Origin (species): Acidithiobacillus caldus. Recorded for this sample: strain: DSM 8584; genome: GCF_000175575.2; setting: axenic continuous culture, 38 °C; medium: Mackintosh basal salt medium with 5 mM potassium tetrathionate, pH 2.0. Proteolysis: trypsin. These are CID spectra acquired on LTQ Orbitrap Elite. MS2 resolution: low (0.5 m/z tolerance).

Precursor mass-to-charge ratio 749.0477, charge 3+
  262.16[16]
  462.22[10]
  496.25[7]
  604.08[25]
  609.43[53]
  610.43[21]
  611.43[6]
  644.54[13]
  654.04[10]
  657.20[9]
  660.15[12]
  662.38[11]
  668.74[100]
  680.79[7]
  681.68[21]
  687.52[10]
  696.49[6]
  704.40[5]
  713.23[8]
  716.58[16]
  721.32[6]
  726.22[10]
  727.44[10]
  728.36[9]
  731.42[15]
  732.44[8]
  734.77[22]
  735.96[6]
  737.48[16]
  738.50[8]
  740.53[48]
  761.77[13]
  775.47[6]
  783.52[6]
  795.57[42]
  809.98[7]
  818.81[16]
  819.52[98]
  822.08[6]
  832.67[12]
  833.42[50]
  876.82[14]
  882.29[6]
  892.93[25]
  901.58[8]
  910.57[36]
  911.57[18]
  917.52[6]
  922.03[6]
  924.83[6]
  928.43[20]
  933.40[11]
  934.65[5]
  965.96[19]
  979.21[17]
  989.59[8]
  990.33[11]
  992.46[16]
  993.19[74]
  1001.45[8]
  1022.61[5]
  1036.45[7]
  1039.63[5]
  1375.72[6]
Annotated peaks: y2+ +SR at 262.16, y4+ +AE at 462.22, y6+ +LE at 704.40, y10++ at 604.08, y11++ +E at 668.74, y12++ +D at 726.22, y15++ +DSV at 876.82, y16++ +L at 933.40, y17++ +L at 989.59, b5+ at 609.43, b6+ +S at 696.49, b7+ +V at 795.57, b8+ +D at 910.57, b9+ +E at 1039.63, b15++ at 892.93, b16++ +A at 928.43, b17++ +E at 992.46, b17+++ at 662.38, b18++ +S at 1036.45, y6-NH3+ at 687.52, y14-H2O++ at 809.98, b9-NH3+ at 1022.61, y14++ or b14-H2O++ at 818.81, b5+ isotope at 610.43, b8+ isotope at 911.57
Rank 1: [Gln->pyro-Glu]-QRLLDSVDEQFRALEAESR (confident)
Modifications: cyclisation to pyroglutamate on the N-terminus | Elemental formula: C95H153N29O34 | Monoisotopic mass: 2244.1135 Da | Precursor error: +3.5 ppm | Intensity explained: 44% | From protein: Pilus assembly protein FimV (BAE27_00580, A0A1E7YR21) | Residues: 709-727 | Organism: Acidithiobacillus caldus | Observed mass: 2244.121 Da | Stretches of unproven order: Q1-R2, Q10-A13, L14-E15